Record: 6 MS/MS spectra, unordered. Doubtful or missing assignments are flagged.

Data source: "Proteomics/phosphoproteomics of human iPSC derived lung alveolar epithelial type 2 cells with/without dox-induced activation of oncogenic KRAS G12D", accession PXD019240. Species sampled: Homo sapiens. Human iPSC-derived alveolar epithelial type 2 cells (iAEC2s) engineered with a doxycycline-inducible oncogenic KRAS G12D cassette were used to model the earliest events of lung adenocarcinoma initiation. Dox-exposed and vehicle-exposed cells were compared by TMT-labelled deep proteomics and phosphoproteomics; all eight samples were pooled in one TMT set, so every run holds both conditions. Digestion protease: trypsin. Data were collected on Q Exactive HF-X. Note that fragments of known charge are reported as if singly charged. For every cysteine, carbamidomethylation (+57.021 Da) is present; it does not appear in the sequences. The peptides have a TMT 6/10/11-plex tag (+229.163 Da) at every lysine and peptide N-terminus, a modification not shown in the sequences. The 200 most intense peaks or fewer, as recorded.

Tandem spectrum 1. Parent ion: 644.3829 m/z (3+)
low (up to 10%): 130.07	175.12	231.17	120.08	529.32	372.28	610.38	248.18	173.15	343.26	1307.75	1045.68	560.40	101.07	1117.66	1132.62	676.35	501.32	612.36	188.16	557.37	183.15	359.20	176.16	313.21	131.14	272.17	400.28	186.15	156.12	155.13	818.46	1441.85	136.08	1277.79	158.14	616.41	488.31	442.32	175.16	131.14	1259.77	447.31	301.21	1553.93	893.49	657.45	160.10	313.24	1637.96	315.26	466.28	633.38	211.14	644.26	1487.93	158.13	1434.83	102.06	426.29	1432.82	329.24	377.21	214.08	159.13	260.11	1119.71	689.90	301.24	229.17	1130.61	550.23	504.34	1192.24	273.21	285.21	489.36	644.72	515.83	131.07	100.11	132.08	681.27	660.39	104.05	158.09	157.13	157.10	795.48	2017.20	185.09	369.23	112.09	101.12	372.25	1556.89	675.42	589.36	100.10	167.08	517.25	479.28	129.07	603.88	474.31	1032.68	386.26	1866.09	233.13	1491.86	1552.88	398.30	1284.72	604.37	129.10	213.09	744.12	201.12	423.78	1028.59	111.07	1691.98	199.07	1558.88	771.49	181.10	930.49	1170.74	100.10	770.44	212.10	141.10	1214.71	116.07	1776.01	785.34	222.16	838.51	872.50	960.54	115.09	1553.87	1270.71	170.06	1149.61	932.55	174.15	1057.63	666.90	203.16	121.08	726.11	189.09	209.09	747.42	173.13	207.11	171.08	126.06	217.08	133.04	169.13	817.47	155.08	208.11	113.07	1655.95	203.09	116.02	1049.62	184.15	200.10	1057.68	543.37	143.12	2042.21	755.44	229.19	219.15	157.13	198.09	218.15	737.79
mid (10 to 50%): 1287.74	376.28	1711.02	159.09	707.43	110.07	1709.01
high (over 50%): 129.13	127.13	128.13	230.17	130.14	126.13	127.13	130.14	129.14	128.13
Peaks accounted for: 376.28 [y1]; 604.37 [y3]; 466.28 [y6^2]; 1214.71 [y9]; 1491.86 [y11]; 343.26 [b1]; 1441.85 [b11]; 770.44 [b5-H2O]; 315.26 [a1]; 136.08 [Y immonium]; 230.17 [tag ion]; 126.13 [reporter ion]; 127.13 [reporter ion]; 127.13 [reporter ion]; 128.13 [reporter ion]; 128.13 [reporter ion]; 129.13 [reporter ion]; 129.14 [reporter ion]; 130.14 [reporter ion]; 130.14 [reporter ion]; 131.14 [reporter ion]; 131.14 [reporter ion]; 231.17 [tag ion 13C]
Best candidate: IPYNAVLDLVNNK 45%
Precursor neutral mass: 1930.127 Da

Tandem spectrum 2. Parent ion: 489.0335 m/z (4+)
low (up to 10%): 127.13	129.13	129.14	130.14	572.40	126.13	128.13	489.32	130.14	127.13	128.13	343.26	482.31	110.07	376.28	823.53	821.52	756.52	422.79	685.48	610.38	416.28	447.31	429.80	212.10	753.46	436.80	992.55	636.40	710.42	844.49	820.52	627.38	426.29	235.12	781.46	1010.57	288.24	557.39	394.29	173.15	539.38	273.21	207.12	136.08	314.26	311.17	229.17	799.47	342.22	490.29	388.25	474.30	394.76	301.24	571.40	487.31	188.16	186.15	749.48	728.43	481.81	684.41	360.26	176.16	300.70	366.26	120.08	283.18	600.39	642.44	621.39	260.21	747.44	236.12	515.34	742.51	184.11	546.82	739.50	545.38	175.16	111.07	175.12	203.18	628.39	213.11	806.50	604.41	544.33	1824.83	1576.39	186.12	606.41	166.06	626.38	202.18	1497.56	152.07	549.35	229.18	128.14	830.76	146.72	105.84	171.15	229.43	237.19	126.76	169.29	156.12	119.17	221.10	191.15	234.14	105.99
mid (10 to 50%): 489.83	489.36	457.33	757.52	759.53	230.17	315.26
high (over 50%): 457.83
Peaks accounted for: 376.28 [y1]; 447.31 [y2]; 610.38 [y3]; 747.44 [y4]; 844.49 [y5]; 343.26 [b1]; 627.38 [b3]; 728.43 [b4]; 799.47 [b5]; 1010.57 [b7]; 710.42 [b4-H2O]; 781.46 [b5-H2O]; 992.55 [b7-H2O]; 546.82 [b8-NH3^2]; 315.26 [a1]; 110.07 [H immonium]; 120.08 [F immonium]; 136.08 [Y immonium]; 230.17 [tag ion]; 126.13 [reporter ion]; 127.13 [reporter ion]; 127.13 [reporter ion]; 128.13 [reporter ion]; 128.13 [reporter ion]; 128.14 [reporter ion]; 129.13 [reporter ion]; 129.14 [reporter ion]; 130.14 [reporter ion]; 130.14 [reporter ion]; 111.07 [H immonium 13C]; 628.39 [b3 13C]
Best candidate: LFHTAPNVPHYAK 90%
Modified residues: only the fixed ones
Elemental formula: C87[13C]8H143N21[15N]2O21
Protein: Methionine aminopeptidase 1 (METAP1, P53582)
Position in protein: 299-311
Organism: Homo sapiens
Precursor neutral mass: 1952.105 Da

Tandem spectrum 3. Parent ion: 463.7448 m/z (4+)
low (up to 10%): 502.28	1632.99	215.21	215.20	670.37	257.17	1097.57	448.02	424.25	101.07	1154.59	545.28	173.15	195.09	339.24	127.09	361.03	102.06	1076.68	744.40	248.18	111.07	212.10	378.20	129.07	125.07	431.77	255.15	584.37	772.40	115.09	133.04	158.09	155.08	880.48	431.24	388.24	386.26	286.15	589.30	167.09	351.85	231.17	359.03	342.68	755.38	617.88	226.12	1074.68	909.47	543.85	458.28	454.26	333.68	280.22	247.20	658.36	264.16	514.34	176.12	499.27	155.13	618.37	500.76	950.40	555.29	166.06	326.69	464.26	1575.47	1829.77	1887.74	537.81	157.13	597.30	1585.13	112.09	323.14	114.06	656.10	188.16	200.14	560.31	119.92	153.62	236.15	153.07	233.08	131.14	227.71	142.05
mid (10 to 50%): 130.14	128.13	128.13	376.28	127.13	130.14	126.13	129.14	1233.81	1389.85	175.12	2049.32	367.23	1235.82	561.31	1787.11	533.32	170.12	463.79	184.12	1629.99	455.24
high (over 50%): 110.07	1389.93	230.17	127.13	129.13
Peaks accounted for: 376.28 [y1]; 257.17 [y2^2]; 584.37 [y3]; 744.40 [y4]; 500.76 [y7^2]; 1097.57 [y8]; 1154.59 [y9]; 367.23 [b1]; 184.12 [b1^2]; 424.25 [b2]; 561.31 [b3]; 755.38 [b5]; 378.20 [b5^2]; 909.47 [b7]; 455.24 [b7^2]; 339.24 [a1]; 533.32 [a3]; 212.10 [int(GPG)]; 226.12 [int(PGA)]; 101.07 [Q immonium]; 110.07 [H immonium]; 133.04 [C(cam) immonium]; 230.17 [tag ion]; 126.13 [reporter ion]; 127.13 [reporter ion]; 127.13 [reporter ion]; 128.13 [reporter ion]; 128.13 [reporter ion]; 129.13 [reporter ion]; 129.14 [reporter ion]; 130.14 [reporter ion]; 130.14 [reporter ion]; 131.14 [reporter ion]; 111.07 [H immonium 13C]; 231.17 [tag ion 13C]
Best candidate: HGHHGPGAQCAHK 99%
Modified residues: only the fixed ones
Elemental formula: C73[13C]8H124N26[15N]2O20S
Protein: Dolichyl-diphosphooligosaccharide--protein glycosyltransferase subunit STT3B (STT3B, Q8TCJ2)
Position in protein: 31-43
Organism: Homo sapiens
Precursor neutral mass: 1850.950 Da

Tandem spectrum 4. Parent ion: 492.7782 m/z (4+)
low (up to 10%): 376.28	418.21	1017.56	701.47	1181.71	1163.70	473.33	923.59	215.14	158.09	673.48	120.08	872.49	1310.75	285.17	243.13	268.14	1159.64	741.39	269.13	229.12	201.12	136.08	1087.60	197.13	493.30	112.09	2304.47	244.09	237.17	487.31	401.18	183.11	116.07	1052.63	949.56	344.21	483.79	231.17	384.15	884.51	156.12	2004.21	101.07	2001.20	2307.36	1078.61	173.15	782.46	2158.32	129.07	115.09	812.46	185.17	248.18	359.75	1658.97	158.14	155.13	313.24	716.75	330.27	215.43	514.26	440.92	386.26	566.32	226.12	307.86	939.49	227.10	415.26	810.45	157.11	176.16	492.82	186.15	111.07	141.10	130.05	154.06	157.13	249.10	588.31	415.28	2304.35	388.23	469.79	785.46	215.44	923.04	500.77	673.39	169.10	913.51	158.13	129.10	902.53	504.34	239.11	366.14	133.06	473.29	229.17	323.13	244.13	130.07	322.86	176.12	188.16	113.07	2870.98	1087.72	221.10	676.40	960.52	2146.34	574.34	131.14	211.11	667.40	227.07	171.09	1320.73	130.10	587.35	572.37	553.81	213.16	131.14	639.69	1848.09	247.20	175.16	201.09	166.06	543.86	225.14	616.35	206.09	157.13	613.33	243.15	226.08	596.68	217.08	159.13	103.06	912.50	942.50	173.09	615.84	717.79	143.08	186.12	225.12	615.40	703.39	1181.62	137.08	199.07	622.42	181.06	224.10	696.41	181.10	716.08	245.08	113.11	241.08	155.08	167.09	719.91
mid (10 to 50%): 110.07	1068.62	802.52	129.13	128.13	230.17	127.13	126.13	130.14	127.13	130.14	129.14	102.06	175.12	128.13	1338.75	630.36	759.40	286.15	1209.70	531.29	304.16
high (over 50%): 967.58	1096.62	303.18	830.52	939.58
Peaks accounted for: 175.12 [y1]; 303.18 [y2]; 418.21 [y3]; 531.29 [y4]; 630.36 [y5]; 759.40 [y6]; 872.49 [y7]; 344.21 [b1]; 701.47 [b2]; 830.52 [b3]; 967.58 [b4]; 1096.62 [b5]; 1209.70 [b6]; 1338.75 [b7]; 157.11 [y1-H2O]; 158.09 [y1-NH3]; 285.17 [y2-H2O]; 286.15 [y2-NH3]; 401.18 [y3-NH3]; 514.26 [y4-NH3]; 613.33 [y5-NH3]; 741.39 [y6-H2O]; 949.56 [b4-H2O]; 1078.61 [b5-H2O]; 1320.73 [b7-H2O]; 673.48 [a2]; 802.52 [a3]; 939.58 [a4]; 1068.62 [a5]; 1181.71 [a6]; 1310.75 [a7]; 185.17 [int(VI-CO)]; 201.12 [int(EV-CO)]; 211.11 [int(EV-H2O)]; 213.16 [int(VI)]; 215.14 [int(EI-CO)]; 225.12 [int(EI-H2O)]; 229.12 [int(EV)]; 243.13 [int(EI)]; 244.09 [int(DQ)]; 487.31 [int(KE)]; 101.07 [Q immonium]; 102.06 [E immonium]; 110.07 [H immonium]; 112.09 [R-NH3 immonium]; 230.17 [tag ion]; 126.13 [reporter ion]; 127.13 [reporter ion]; 127.13 [reporter ion]; 128.13 [reporter ion]; 128.13 [reporter ion]; 129.13 [reporter ion]; 129.14 [reporter ion]; 130.14 [reporter ion]; 130.14 [reporter ion]; 131.14 [reporter ion]; 131.14 [reporter ion]; 103.06 [E immonium 13C]; 111.07 [H immonium 13C]; 176.12 [y1 13C]; 231.17 [tag ion 13C]
Best candidate: NKEHEIEVIDQR 99%
Modified residues: only the fixed ones
Elemental formula: C79[13C]8H144N22[15N]2O27
Protein: YEATS domain-containing protein 2 (YEATS2, Q9ULM3)
Position in protein: 56-67
Organism: Homo sapiens
Precursor neutral mass: 1967.084 Da

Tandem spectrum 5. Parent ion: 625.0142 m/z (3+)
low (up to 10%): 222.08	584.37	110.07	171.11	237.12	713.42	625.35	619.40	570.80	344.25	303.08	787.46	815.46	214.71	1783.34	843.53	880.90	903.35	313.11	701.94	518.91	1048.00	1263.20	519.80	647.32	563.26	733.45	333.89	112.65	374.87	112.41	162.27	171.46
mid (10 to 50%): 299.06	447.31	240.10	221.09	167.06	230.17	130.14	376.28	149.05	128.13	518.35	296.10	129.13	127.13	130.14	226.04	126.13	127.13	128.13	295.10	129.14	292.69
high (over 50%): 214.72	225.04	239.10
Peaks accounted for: 376.28 [y1]; 447.31 [y2]; 518.35 [y3]; 619.40 [y4]; 733.45 [y5]; 815.46 [b6]; 570.80 [b9^2]; 787.46 [a6]; 230.17 [tag ion]; 126.13 [reporter ion]; 127.13 [reporter ion]; 127.13 [reporter ion]; 128.13 [reporter ion]; 128.13 [reporter ion]; 129.13 [reporter ion]; 129.14 [reporter ion]; 130.14 [reporter ion]; 130.14 [reporter ion]
Best candidate: RPSASSPNNNTAAK 90%
Modified residues: only the fixed ones
Elemental formula: C72[13C]8H135N23[15N]2O26
Protein: Lysine-specific demethylase PHF2 (PHF2, O75151)
Position in protein: 1054-1067
Organism: Homo sapiens
Precursor neutral mass: 1872.021 Da

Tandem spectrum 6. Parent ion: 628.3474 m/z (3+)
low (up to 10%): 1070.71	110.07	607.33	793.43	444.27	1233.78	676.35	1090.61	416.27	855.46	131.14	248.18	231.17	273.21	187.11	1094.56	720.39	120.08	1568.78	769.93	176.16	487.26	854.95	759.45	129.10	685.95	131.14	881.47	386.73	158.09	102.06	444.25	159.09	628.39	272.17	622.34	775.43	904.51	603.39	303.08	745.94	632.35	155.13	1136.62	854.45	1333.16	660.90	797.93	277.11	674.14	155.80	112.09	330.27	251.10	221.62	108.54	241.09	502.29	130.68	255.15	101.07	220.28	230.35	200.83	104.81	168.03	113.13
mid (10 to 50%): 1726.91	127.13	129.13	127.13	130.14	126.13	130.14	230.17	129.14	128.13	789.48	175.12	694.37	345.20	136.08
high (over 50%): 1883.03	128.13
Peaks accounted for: 175.12 [y1]; 789.48 [y4]; 904.51 [y5]; 502.29 [y6^2]; 1090.61 [y7]; 720.39 [y10^2]; 769.93 [y11^2]; 345.20 [b1]; 444.27 [b2]; 607.33 [b3]; 694.37 [b4]; 793.43 [b5]; 1094.56 [b8]; 158.09 [y1-NH3]; 386.73 [y4-NH3^2]; 444.25 [y5-NH3^2]; 676.35 [b4-H2O]; 775.43 [b5-H2O]; 416.27 [a2]; 622.34 [precursor-H2O^3]; 1883.03 [precursor]; 101.07 [Q immonium]; 102.06 [E immonium]; 112.09 [R-NH3 immonium]; 136.08 [Y immonium]; 230.17 [tag ion]; 126.13 [reporter ion]; 127.13 [reporter ion]; 127.13 [reporter ion]; 128.13 [reporter ion]; 128.13 [reporter ion]; 129.13 [reporter ion]; 129.14 [reporter ion]; 130.14 [reporter ion]; 130.14 [reporter ion]; 131.14 [reporter ion]; 131.14 [reporter ion]; 231.17 [tag ion 13C]
Best candidate: DVYSVSVDQKER 99%
Modified residues: only the fixed ones
Elemental formula: C76[13C]8H137N19[15N]2O27
Protein: Protein DPCD (DPCD, Q9BVM2)
Position in protein: 114-125
Organism: Homo sapiens
Precursor neutral mass: 1882.020 Da